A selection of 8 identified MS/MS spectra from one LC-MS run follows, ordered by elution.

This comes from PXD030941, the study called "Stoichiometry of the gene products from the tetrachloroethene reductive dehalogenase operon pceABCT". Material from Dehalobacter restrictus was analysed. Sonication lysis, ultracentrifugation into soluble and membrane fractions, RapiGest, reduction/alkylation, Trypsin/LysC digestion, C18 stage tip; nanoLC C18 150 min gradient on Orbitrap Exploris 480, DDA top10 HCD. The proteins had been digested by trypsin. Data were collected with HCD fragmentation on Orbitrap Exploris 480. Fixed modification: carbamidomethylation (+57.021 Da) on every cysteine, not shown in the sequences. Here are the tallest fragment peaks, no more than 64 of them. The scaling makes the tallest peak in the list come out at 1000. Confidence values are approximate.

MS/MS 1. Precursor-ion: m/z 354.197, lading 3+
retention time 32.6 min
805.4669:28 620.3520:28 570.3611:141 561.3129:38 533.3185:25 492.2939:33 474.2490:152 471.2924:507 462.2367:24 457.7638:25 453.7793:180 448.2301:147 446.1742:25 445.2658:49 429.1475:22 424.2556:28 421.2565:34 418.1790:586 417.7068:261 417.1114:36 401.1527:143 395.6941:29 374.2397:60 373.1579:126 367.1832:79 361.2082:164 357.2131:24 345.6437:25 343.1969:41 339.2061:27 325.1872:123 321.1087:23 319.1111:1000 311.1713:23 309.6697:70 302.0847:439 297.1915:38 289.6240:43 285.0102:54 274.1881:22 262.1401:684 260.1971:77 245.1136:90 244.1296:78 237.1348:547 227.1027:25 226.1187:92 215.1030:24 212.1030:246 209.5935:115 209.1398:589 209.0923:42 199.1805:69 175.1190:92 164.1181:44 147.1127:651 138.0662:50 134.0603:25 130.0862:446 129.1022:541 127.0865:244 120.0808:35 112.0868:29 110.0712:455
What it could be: {"IITDRETGR": "highly likely, 90%"}
Chemical formula: C43H77N15O16 | Bond coverage: 5 of 8 | From protein: RNA-binding protein (GQ588_03120, A0A857DFX5) | Position in protein: 34-42 | Observed mass: 1059.569 Da
Peak labels:
805.4669:28(?) 620.3520:28(?) 570.3611:141(?) 561.3129:38(?) 533.3185:25(?) 492.2939:33(?) 474.2490:152(y8++) 471.2924:507(?) 462.2367:24(?) 457.7638:25(?) 453.7793:180(?) 448.2301:147(?) 446.1742:25(?) 445.2658:49(?) 429.1475:22(?) 424.2556:28(?) 421.2565:34(?) 418.1790:586(?) 417.7068:261(y7++) 417.1114:36(?) 401.1527:143(?) 395.6941:29(?) 374.2397:60(?) 373.1579:126(?) 367.1832:79(y6++) 361.2082:164(?) 357.2131:24(?) 345.6437:25(?) 343.1969:41(?) 339.2061:27(?) 325.1872:123(?) 321.1087:23(?) 319.1111:1000(?) 311.1713:23(?) 309.6697:70(y5++) 302.0847:439(?) 297.1915:38(?) 289.6240:43(?) 285.0102:54(?) 274.1881:22(?) 262.1401:684(?) 260.1971:77(?) 245.1136:90(?) 244.1296:78(?) 237.1348:547(?) 227.1027:25(?) 226.1187:92(?) 215.1030:24(?) 212.1030:246(?) 209.5935:115(?) 209.1398:589(?) 209.0923:42(?) 199.1805:69(a2) 175.1190:92(y1) 164.1181:44(?) 147.1127:651(?) 138.0662:50(?) 134.0603:25(?) 130.0862:446(?) 129.1022:541(?) 127.0865:244(?) 120.0808:35(?) 112.0868:29(imm. R-NH3) 110.0712:455(?)

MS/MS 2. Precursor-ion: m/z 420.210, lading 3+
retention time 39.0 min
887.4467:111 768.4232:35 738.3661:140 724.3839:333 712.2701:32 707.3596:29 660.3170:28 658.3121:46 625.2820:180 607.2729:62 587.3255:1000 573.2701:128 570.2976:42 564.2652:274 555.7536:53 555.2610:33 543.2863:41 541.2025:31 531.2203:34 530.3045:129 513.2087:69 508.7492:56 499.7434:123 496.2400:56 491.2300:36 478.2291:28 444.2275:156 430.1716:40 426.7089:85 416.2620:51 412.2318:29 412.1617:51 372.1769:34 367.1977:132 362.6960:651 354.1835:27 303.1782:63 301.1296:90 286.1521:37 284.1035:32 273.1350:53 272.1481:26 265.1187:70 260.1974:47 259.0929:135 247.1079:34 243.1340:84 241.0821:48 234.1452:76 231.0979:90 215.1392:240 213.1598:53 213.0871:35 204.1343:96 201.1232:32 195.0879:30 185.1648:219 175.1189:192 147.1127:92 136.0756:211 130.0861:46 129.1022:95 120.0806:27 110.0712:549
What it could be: {"LEEYHGNLQR": "almost certain, 99%"}
Chemical formula: C54H83N17O18 | Bond coverage: 9 of 9 | From protein: ATP-dependent protease subunit HslV (hslV, A0A857DHT5) | Position in protein: 69-78 | Observed mass: 1257.608 Da
Peak labels:
887.4467:111(y7) 768.4232:35(?) 738.3661:140(?) 724.3839:333(y6) 712.2701:32(?) 707.3596:29(y6-NH3) 660.3170:28(?) 658.3121:46(?) 625.2820:180(?) 607.2729:62(?) 587.3255:1000(y5) 573.2701:128(y9++) 570.2976:42(y5-NH3) 564.2652:274(y9-H2O++) 555.7536:53(?) 555.2610:33(?) 543.2863:41(?) 541.2025:31(?) 531.2203:34(?) 530.3045:129(y4) 513.2087:69(?) 508.7492:56(y8++) 499.7434:123(y8-H2O++) 496.2400:56(?) 491.2300:36(?) 478.2291:28(?) 444.2275:156(y7++) 430.1716:40(internal EYH) 426.7089:85(?) 416.2620:51(y3) 412.2318:29(?) 412.1617:51(internal EYH-H2O) 372.1769:34(b3) 367.1977:132(?) 362.6960:651(y6++) 354.1835:27(y6-NH3++) 303.1782:63(y2) 301.1296:90(internal YH) 286.1521:37(y2-NH3) 284.1035:32(?) 273.1350:53(internal YH-CO) 272.1481:26(?) 265.1187:70(?) 260.1974:47(?) 259.0929:135(internal EE) 247.1079:34(?) 243.1340:84(b2) 241.0821:48(internal EE-H2O) 234.1452:76(?) 231.0979:90(internal EE-CO) 215.1392:240(a2) 213.1598:53(?) 213.0871:35(?) 204.1343:96(?) 201.1232:32(?) 195.0879:30(internal HG) 185.1648:219(?) 175.1189:192(y1) 147.1127:92(?) 136.0756:211(imm. Y) 130.0861:46(?) 129.1022:95(?) 120.0806:27(?) 110.0712:549(imm. H)

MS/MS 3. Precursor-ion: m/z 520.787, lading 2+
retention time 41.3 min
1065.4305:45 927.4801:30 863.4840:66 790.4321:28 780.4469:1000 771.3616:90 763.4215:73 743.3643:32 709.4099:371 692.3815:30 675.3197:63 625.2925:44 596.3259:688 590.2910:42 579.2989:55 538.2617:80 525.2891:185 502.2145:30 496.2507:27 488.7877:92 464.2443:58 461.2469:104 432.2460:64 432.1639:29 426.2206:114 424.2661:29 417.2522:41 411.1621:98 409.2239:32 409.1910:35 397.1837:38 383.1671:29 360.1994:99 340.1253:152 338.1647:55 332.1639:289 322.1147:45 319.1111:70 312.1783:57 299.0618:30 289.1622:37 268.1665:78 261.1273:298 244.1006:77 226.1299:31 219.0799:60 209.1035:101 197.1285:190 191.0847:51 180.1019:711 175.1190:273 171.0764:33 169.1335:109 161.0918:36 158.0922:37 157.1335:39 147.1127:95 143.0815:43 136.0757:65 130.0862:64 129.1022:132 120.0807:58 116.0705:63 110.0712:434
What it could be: {"LM(ox)AIAVNHR": "almost certain, 99%"}
Chemical formula: C44H77N15O12S | Bond coverage: 8 of 8 | From protein: Iron-only hydrogenase system regulator (GQ588_04800, A0A857DFF2) | Position in protein: 6-14 | Observed mass: 1039.559 Da
Peak labels:
1065.4305:45(?) 927.4801:30(y8) 863.4840:66(y8-CH4SO) 790.4321:28(?) 780.4469:1000(y7) 771.3616:90(?) 763.4215:73(y7-NH3) 743.3643:32(?) 709.4099:371(y6) 692.3815:30(y6-NH3) 675.3197:63(?) 625.2925:44(?) 596.3259:688(y5) 590.2910:42(?) 579.2989:55(y5-NH3) 538.2617:80(?) 525.2891:185(y4) 502.2145:30(?) 496.2507:27(?) 488.7877:92(prec-CH4SO++) 464.2443:58(y8++) 461.2469:104(?) 432.2460:64(y8-CH4SO++) 432.1639:29(?) 426.2206:114(y3) 424.2661:29(?) 417.2522:41(?) 411.1621:98(?) 409.2239:32(?) 409.1910:35(y3-NH3) 397.1837:38(?) 383.1671:29(?) 360.1994:99(?) 340.1253:152(?) 338.1647:55(?) 332.1639:289(b3) 322.1147:45(?) 319.1111:70(?) 312.1783:57(y2) 299.0618:30(?) 289.1622:37(?) 268.1665:78(b3-CH4SO) 261.1273:298(b2) 244.1006:77(?) 226.1299:31(?) 219.0799:60(internal M(ox)A) 209.1035:101(?) 197.1285:190(b2-CH4SO) 191.0847:51(internal M(ox)A-CO) 180.1019:711(?) 175.1190:273(y1) 171.0764:33(?) 169.1335:109(?) 161.0918:36(?) 158.0922:37(y1-NH3) 157.1335:39(?) 147.1127:95(?) 143.0815:43(?) 136.0757:65(?) 130.0862:64(?) 129.1022:132(?) 120.0807:58(?) 116.0705:63(?) 110.0712:434(imm. H)

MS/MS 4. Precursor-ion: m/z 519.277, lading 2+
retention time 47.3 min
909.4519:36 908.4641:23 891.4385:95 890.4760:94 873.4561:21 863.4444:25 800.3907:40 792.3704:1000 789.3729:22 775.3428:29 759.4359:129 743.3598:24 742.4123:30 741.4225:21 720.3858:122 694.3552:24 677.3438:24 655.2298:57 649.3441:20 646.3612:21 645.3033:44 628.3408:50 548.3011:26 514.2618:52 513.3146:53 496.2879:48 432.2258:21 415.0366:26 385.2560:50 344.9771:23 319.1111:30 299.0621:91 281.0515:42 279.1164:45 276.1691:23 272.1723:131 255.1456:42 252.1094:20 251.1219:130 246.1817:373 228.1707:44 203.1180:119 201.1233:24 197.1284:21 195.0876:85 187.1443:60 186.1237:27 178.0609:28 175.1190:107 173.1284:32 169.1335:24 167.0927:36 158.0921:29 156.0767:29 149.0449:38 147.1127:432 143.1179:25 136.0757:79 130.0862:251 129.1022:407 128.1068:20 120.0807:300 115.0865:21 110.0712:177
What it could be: {"FMLREDVK": "almost certain, 99%"}
Chemical formula: C46H76N12O13S | Bond coverage: 6 of 7 | From protein: AMP-binding protein (GQ588_09185, A0A857DHM1) | Position in protein: 307-314 | Observed mass: 1036.539 Da
Peak labels:
909.4519:36(?) 908.4641:23(?) 891.4385:95(b7) 890.4760:94(y7) 873.4561:21(y7-NH3) 863.4444:25(a7) 800.3907:40(?) 792.3704:1000(b6) 789.3729:22(?) 775.3428:29(b6-NH3) 759.4359:129(y6) 743.3598:24(?) 742.4123:30(y6-NH3) 741.4225:21(y6-H2O) 720.3858:122(?) 694.3552:24(?) 677.3438:24(b5) 655.2298:57(?) 649.3441:20(a5) 646.3612:21(?) 645.3033:44(?) 628.3408:50(y5-H2O) 548.3011:26(b4) 514.2618:52(internal LRED) 513.3146:53(?) 496.2879:48(?) 432.2258:21(?) 415.0366:26(?) 385.2560:50(?) 344.9771:23(?) 319.1111:30(?) 299.0621:91(?) 281.0515:42(?) 279.1164:45(b2) 276.1691:23(?) 272.1723:131(?) 255.1456:42(?) 252.1094:20(?) 251.1219:130(a2) 246.1817:373(y2) 228.1707:44(y2-H2O) 203.1180:119(?) 201.1233:24(?) 197.1284:21(?) 195.0876:85(?) 187.1443:60(?) 186.1237:27(?) 178.0609:28(?) 175.1190:107(?) 173.1284:32(?) 169.1335:24(?) 167.0927:36(?) 158.0921:29(?) 156.0767:29(?) 149.0449:38(?) 147.1127:432(y1) 143.1179:25(?) 136.0757:79(?) 130.0862:251(y1-NH3) 129.1022:407(y1-H2O) 128.1068:20(?) 120.0807:300(imm. F) 115.0865:21(?) 110.0712:177(?)

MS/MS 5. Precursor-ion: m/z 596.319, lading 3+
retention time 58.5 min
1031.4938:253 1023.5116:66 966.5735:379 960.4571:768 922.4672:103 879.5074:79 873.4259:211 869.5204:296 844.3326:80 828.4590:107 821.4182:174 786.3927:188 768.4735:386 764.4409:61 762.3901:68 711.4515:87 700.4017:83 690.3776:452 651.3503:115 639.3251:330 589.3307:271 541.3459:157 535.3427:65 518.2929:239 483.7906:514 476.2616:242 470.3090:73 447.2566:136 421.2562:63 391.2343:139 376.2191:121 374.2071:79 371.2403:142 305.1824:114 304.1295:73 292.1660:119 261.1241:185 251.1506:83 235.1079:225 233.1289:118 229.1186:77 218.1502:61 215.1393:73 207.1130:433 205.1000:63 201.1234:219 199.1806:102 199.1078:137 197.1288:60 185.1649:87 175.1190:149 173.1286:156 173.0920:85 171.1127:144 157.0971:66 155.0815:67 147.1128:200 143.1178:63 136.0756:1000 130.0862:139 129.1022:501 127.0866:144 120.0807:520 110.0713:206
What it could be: {"YKVPYITTMTAAAASAK": "almost certain, 99%"}
Chemical formula: C81H131N19O24S | Bond coverage: 14 of 16 | From protein: Carbamoyl-phosphate synthase large subunit (carB, A0A857DFD0) | Position in protein: 1031-1047 | Observed mass: 1785.935 Da
Peak labels:
1031.4938:253(?) 1023.5116:66(y11) 966.5735:379(?) 960.4571:768(?) 922.4672:103(y10) 879.5074:79(?) 873.4259:211(?) 869.5204:296(?) 844.3326:80(?) 828.4590:107(?) 821.4182:174(y9) 786.3927:188(?) 768.4735:386(?) 764.4409:61(b6) 762.3901:68(?) 711.4515:87(?) 700.4017:83(?) 690.3776:452(y8) 651.3503:115(b5) 639.3251:330(?) 589.3307:271(y7) 541.3459:157(?) 535.3427:65(?) 518.2929:239(y6) 483.7906:514(?) 476.2616:242(?) 470.3090:73(?) 447.2566:136(y5) 421.2562:63(?) 391.2343:139(b3) 376.2191:121(y4) 374.2071:79(b3-NH3) 371.2403:142(?) 305.1824:114(y3) 304.1295:73(?) 292.1660:119(b2) 261.1241:185(?) 251.1506:83(?) 235.1079:225(?) 233.1289:118(?) 229.1186:77(?) 218.1502:61(y2) 215.1393:73(?) 207.1130:433(?) 205.1000:63(?) 201.1234:219(y2-NH3) 199.1806:102(?) 199.1078:137(?) 197.1288:60(?) 185.1649:87(?) 175.1190:149(?) 173.1286:156(?) 173.0920:85(?) 171.1127:144(?) 157.0971:66(?) 155.0815:67(?) 147.1128:200(y1) 143.1178:63(?) 136.0756:1000(imm. Y) 130.0862:139(y1-NH3) 129.1022:501(y1-H2O) 127.0866:144(?) 120.0807:520(?) 110.0713:206(?)

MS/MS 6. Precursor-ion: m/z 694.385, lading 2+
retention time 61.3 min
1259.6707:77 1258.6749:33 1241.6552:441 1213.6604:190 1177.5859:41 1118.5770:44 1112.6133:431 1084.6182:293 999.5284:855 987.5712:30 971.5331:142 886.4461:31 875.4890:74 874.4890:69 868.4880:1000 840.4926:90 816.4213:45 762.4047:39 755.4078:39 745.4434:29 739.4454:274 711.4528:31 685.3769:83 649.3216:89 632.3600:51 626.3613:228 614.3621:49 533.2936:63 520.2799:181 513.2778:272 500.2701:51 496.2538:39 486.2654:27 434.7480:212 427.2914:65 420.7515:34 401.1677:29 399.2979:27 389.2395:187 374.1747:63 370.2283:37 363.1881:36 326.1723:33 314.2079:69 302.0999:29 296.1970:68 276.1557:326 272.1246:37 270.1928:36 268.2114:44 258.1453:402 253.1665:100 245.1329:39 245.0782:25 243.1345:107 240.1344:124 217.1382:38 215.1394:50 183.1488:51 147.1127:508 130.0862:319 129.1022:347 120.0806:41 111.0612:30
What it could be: {"IRQDIIEMLEK": "almost certain, 99%"}
Chemical formula: C60H106N16O19S | Bond coverage: 8 of 10 | From protein: Transketolase (GQ588_14215, A0A857DLW0) | Position in protein: 11-21 | Observed mass: 1386.755 Da
Peak labels:
1259.6707:77(?) 1258.6749:33(?) 1241.6552:441(b10) 1213.6604:190(a10) 1177.5859:41(?) 1118.5770:44(y9) 1112.6133:431(b9) 1084.6182:293(a9) 999.5284:855(b8) 987.5712:30(?) 971.5331:142(a8) 886.4461:31(?) 875.4890:74(y7) 874.4890:69(?) 868.4880:1000(b7) 840.4926:90(a7) 816.4213:45(?) 762.4047:39(y6) 755.4078:39(?) 745.4434:29(?) 739.4454:274(b6) 711.4528:31(a6) 685.3769:83(prec-H2O++) 649.3216:89(y5) 632.3600:51(?) 626.3613:228(b5) 614.3621:49(?) 533.2936:63(?) 520.2799:181(y4) 513.2778:272(b4) 500.2701:51(b8++) 496.2538:39(b4-NH3) 486.2654:27(?) 434.7480:212(b7++) 427.2914:65(?) 420.7515:34(?) 401.1677:29(?) 399.2979:27(?) 389.2395:187(y3) 374.1747:63(internal IEM) 370.2283:37(b6++) 363.1881:36(?) 326.1723:33(?) 314.2079:69(?) 302.0999:29(?) 296.1970:68(?) 276.1557:326(y2) 272.1246:37(?) 270.1928:36(b2) 268.2114:44(?) 258.1453:402(y2-H2O) 253.1665:100(b2-NH3) 245.1329:39(internal ML) 245.0782:25(?) 243.1345:107(internal IE) 240.1344:124(?) 217.1382:38(internal ML-CO) 215.1394:50(internal IE-CO) 183.1488:51(?) 147.1127:508(y1) 130.0862:319(y1-NH3) 129.1022:347(y1-H2O) 120.0806:41(?) 111.0612:30(?)

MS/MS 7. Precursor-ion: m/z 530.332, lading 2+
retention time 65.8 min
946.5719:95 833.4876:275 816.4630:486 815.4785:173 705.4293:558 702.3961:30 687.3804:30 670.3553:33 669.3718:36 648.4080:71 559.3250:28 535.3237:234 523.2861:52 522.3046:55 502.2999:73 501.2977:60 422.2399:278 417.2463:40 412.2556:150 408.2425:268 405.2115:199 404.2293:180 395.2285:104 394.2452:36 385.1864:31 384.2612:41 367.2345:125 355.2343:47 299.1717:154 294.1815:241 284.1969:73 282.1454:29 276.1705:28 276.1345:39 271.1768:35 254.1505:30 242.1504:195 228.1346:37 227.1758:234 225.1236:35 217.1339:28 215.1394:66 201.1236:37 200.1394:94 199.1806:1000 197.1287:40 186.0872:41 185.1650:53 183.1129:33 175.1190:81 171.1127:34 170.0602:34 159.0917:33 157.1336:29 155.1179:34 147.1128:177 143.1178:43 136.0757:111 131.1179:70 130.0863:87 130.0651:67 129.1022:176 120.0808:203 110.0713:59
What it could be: {"LLQGLIQFK": "almost certain, 99%"}
Chemical formula: C51H86N12O12 | Bond coverage: 8 of 8 | From protein: Carbonic anhydrase (GQ588_08285, A0A857DJ44) | Position in protein: 4-12 | Observed mass: 1058.649 Da
Peak labels:
946.5719:95(y8) 833.4876:275(y7) 816.4630:486(y7-NH3) 815.4785:173(?) 705.4293:558(y6) 702.3961:30(?) 687.3804:30(?) 670.3553:33(?) 669.3718:36(?) 648.4080:71(y5) 559.3250:28(?) 535.3237:234(y4) 523.2861:52(?) 522.3046:55(?) 502.2999:73(internal LIQF) 501.2977:60(?) 422.2399:278(y3) 417.2463:40(y7++) 412.2556:150(b4) 408.2425:268(?) 405.2115:199(y3-NH3) 404.2293:180(y3-H2O) 395.2285:104(b4-NH3) 394.2452:36(b4-H2O) 385.1864:31(?) 384.2612:41(a4) 367.2345:125(?) 355.2343:47(b3) 299.1717:154(internal LQG) 294.1815:241(y2) 284.1969:73(internal GLI) 282.1454:29(?) 276.1705:28(y2-H2O) 276.1345:39(internal QF) 271.1768:35(?) 254.1505:30(?) 242.1504:195(internal LQ) 228.1346:37(?) 227.1758:234(b2) 225.1236:35(?) 217.1339:28(?) 215.1394:66(?) 201.1236:37(?) 200.1394:94(?) 199.1806:1000(a2) 197.1287:40(?) 186.0872:41(internal QG) 185.1650:53(?) 183.1129:33(?) 175.1190:81(?) 171.1127:34(internal GL) 170.0602:34(?) 159.0917:33(?) 157.1336:29(?) 155.1179:34(?) 147.1128:177(y1) 143.1178:43(internal GL-CO) 136.0757:111(?) 131.1179:70(?) 130.0863:87(y1-NH3) 130.0651:67(?) 129.1022:176(y1-H2O) 120.0808:203(imm. F) 110.0713:59(?)

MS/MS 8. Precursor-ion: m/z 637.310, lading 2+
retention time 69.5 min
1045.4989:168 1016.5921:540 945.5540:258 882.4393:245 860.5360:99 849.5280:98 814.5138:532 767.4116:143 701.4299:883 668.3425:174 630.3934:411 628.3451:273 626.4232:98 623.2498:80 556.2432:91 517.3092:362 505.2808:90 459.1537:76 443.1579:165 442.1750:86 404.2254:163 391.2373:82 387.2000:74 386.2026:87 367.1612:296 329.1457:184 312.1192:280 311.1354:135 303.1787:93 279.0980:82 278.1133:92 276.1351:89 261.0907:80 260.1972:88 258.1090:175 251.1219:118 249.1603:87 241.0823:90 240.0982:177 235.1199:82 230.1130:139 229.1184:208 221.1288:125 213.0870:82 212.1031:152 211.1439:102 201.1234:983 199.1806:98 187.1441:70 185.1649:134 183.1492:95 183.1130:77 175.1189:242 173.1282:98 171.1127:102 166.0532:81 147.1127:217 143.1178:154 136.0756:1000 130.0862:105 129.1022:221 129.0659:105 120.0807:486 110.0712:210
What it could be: {"DLYDVYNMIK": "almost certain, 99%"}
Chemical formula: C58H88N12O18S | Bond coverage: 8 of 9 | From protein: Nucleotidyl transferase AbiEii/AbiGii toxin family protein (GQ588_02195, A0A857DGY0) | Position in protein: 185-194 | Observed mass: 1272.605 Da
Peak labels:
1045.4989:168(y8) 1016.5921:540(?) 945.5540:258(?) 882.4393:245(y7) 860.5360:99(?) 849.5280:98(?) 814.5138:532(?) 767.4116:143(y6) 701.4299:883(?) 668.3425:174(y5) 630.3934:411(?) 628.3451:273(?) 626.4232:98(?) 623.2498:80(?) 556.2432:91(?) 517.3092:362(?) 505.2808:90(y4) 459.1537:76(?) 443.1579:165(?) 442.1750:86(?) 404.2254:163(?) 391.2373:82(y3) 387.2000:74(?) 386.2026:87(?) 367.1612:296(?) 329.1457:184(?) 312.1192:280(?) 311.1354:135(?) 303.1787:93(?) 279.0980:82(?) 278.1133:92(?) 276.1351:89(?) 261.0907:80(?) 260.1972:88(y2) 258.1090:175(?) 251.1219:118(?) 249.1603:87(?) 241.0823:90(?) 240.0982:177(?) 235.1199:82(?) 230.1130:139(?) 229.1184:208(b2) 221.1288:125(?) 213.0870:82(?) 212.1031:152(?) 211.1439:102(?) 201.1234:983(a2) 199.1806:98(?) 187.1441:70(?) 185.1649:134(?) 183.1492:95(?) 183.1130:77(?) 175.1189:242(?) 173.1282:98(?) 171.1127:102(?) 166.0532:81(?) 147.1127:217(y1) 143.1178:154(?) 136.0756:1000(imm. Y) 130.0862:105(y1-NH3) 129.1022:221(y1-H2O) 129.0659:105(?) 120.0807:486(?) 110.0712:210(?)
Likely also present: QEAMLAILTGAR (2+), giving 175.1189 = y1, 258.1090 = b2, 303.1787 = y3, 329.1457 = b3, 404.2254 = y4, 517.3092 = y5, 630.3934 = y6, 701.4299 = y7, 814.5138 = y8, 945.5540 = y9, 1016.5921 = y10